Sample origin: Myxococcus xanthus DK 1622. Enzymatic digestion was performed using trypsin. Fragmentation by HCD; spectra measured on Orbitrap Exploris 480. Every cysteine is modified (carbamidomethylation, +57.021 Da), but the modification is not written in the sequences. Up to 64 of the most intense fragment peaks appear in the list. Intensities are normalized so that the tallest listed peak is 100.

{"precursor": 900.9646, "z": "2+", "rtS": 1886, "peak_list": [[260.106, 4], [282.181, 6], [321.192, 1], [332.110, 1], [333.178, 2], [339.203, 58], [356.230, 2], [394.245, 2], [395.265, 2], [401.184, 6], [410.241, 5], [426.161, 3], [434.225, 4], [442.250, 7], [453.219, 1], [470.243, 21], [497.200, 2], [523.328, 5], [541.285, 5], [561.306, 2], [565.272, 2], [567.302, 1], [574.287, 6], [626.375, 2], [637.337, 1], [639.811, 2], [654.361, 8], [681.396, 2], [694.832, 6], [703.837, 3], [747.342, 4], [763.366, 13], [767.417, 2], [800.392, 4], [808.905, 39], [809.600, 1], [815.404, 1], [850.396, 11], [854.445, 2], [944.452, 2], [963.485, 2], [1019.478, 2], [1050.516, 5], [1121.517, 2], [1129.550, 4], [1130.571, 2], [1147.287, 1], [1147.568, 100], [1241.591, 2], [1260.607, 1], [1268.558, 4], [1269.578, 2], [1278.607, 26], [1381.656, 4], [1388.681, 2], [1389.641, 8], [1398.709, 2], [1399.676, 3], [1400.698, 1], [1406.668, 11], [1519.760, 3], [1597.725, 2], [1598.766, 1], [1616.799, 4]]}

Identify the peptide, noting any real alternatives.
AIPIQMPSLSPTMTEGK
Conf.: very strong

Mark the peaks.
260.106 -> int. QM; 282.181 -> b3; 333.178 -> y3; 339.203 -> int. PIQ; 395.265 -> b4; 434.225 -> y4; 470.243 -> int. PIQM; 523.328 -> b5; 574.287 -> y11^2+; 637.337 -> b6-NH3; 639.811 -> y12^2+; 654.361 -> b6; 694.832 -> y13-H2O^2+; 703.837 -> y13^2+; 763.366 -> y7; 800.392 -> y15-NH3^2+; 808.905 -> y15^2+; 850.396 -> y8; 963.485 -> y9; 1050.516 -> y10; 1129.550 -> y11-H2O; 1147.568 -> y11; 1260.607 -> y12-H2O; 1278.607 -> y12; 1389.641 -> y13-NH3; 1406.668 -> y13; 1519.760 -> y14; 1616.799 -> y15